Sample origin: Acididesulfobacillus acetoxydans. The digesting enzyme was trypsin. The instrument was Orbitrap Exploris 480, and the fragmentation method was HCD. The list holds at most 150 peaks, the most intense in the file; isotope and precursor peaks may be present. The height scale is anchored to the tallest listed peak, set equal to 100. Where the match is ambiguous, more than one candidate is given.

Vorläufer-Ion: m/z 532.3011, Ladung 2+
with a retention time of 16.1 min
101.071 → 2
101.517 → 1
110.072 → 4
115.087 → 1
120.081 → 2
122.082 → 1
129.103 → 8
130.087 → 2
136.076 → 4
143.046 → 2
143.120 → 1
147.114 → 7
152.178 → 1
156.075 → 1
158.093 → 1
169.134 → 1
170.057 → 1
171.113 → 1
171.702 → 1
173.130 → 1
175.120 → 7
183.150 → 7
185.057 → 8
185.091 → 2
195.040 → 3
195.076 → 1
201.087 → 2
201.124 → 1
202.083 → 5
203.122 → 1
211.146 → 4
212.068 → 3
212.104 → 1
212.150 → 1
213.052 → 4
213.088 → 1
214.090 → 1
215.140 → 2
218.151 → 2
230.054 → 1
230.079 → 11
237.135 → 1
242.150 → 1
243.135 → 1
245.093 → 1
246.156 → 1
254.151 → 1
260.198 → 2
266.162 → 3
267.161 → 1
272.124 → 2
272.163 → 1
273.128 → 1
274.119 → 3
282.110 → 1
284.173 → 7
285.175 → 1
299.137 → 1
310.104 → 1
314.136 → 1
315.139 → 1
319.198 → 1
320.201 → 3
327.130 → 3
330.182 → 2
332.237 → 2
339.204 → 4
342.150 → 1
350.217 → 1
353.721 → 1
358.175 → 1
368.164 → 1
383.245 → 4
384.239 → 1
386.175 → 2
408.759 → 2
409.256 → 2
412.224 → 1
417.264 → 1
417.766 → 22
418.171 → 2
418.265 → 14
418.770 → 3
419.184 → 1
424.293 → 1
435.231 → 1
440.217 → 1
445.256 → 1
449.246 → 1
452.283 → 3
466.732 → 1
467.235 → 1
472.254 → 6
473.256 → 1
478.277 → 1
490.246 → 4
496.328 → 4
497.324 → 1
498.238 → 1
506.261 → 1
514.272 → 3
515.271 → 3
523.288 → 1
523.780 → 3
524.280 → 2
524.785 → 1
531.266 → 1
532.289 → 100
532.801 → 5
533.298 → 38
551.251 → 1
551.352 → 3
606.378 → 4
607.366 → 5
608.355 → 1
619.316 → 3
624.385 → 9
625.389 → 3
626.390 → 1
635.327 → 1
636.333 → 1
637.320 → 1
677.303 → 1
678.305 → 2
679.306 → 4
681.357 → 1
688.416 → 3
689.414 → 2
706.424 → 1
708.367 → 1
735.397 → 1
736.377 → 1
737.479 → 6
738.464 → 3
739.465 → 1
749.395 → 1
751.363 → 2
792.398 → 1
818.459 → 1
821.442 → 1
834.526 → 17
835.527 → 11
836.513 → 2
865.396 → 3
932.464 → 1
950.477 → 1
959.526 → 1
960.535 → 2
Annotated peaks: imm(Q) at 101.071 | imm(H) at 110.072 | y1-H2O at 129.103 | y1-NH3 at 130.087 | y1 at 147.114 | internal PL-CO at 183.150 | a2 at 202.083 | internal PL at 211.146 | b2-H2O at 212.068 | internal NP at 212.104 | internal PL M+1 at 212.150 | b2-NH3 at 213.052 | b2 at 230.079 | internal VH at 237.135 | internal LQ at 242.150 | y2-H2O at 266.162 | y2 at 284.173 | y2 M+1 at 285.175 | a3 at 299.137 | b3-NH3 at 310.104 | b3 at 327.130 | internal PLQ at 339.204 | y3 at 383.245 | y7-NH3²⁺ at 409.256 | a4 at 412.224 | y7²⁺ at 417.766 | y7²⁺ M+1 at 418.265 | y7²⁺ M+2 at 418.770 | b4 at 440.217 | internal QIVH at 478.277 | y4 at 496.328 | b5-NH3 at 551.251 | y5-NH3 at 607.366 | y5 at 624.385 | y5 M+1 at 625.389 | y5 M+2 at 626.390 | b6 at 681.357 | internal PLQIVH at 688.416 | internal PLQIVH M+1 at 689.414 | y7 at 834.526 | y7 M+1 at 835.527
Assignment: DNPLQIVHK
Probability: 0.99
Theoretical neutral mass: 1062.5822 Da
Precursor error: +5.1 ppm
Explained intensity: 37%
Protein: Anaerobic nitric oxide reductase flavorubredoxin (DEACI_1566, A0A8S0WYQ5)
Organism: Acididesulfobacillus acetoxydans